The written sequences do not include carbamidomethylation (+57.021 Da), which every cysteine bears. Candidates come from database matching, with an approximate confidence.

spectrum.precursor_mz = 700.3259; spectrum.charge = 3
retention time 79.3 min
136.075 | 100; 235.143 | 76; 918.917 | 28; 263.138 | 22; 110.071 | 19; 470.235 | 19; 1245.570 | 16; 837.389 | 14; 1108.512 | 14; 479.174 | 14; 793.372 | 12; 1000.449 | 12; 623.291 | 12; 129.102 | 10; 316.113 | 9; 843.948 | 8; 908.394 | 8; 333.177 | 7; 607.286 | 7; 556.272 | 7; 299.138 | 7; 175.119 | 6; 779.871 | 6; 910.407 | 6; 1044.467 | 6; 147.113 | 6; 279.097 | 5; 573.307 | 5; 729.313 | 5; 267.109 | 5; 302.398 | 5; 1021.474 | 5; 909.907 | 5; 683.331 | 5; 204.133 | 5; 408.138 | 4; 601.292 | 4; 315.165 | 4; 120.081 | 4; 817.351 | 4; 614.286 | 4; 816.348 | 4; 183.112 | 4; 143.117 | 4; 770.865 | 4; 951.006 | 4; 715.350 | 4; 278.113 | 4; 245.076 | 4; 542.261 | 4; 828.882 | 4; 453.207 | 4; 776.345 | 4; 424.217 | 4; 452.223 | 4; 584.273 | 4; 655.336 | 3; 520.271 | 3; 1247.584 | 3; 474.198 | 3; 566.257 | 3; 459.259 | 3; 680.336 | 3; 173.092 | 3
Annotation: imm(H) 110.07 | y1-H2O 129.10 | imm(Y) 136.08 | y1 147.11 | y2 204.13 | a2 235.14 | int. DE 245.08 | b2 263.14 | int. HE 267.11 | int. YD 279.10 | y3-H2O 315.17 | int. DEA 316.11 | y3 333.18 | int. YDE 408.14 | y4-H2O 452.22 | y4-NH3 453.21 | y4 470.24 | int. YDEA 479.17 | y5 607.29 | y10-H2O 2+ 614.29 | y10 2+ 623.29 | y12 2+ 715.35 | y13-H2O 2+ 770.87 | y6-NH3 776.35 | y13 2+ 779.87 | y6 793.37 | y14 2+ 837.39 | y7 908.39 | y15-H2O 2+ 909.91 | y15-NH3 2+ 910.41 | y15 2+ 918.92 | y16 2+ 1000.45 | y8 1021.47 | y9 1108.51 | y10 1245.57
Top hit: VYYDEAIHSIDWHHEGK, probability 99%
PTMs: none; Formula: C96H131N25O29; Precursor mass error: +0.7 ppm; Cleavages seen: 15 of 16; Residues the ladder does not order: A6-I7

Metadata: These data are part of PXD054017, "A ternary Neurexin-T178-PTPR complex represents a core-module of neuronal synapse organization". Organisms in this study: Mus musculus and Rattus norvegicus. Conditions of this sample: material: brain membrane fraction; treatment: none (input membranes); method: Q Exactive HF-X, HCD top25. Proteins were subjected to digestion with trypsin. The technique used to fragment the peptides was HCD.